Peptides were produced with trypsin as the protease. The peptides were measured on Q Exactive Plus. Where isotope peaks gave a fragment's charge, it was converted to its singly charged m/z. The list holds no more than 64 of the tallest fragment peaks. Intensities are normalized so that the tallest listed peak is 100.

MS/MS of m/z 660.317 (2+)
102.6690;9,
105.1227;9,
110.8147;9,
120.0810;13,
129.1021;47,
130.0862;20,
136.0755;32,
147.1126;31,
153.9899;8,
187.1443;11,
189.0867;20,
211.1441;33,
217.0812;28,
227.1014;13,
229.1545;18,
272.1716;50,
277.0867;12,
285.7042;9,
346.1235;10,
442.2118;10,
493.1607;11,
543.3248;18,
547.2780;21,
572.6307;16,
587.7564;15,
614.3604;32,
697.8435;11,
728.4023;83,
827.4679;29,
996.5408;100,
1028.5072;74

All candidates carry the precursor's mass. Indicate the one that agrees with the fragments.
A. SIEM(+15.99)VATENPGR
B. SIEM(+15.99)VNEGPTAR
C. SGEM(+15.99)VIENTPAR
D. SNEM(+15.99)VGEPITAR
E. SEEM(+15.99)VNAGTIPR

Best fit: E

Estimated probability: 99%
Matched peaks:
272.17	y2
543.32	y5
614.36	y6
728.40	y7
827.47	y8
217.08	b2
346.12	b3
493.16	b4
189.09	a2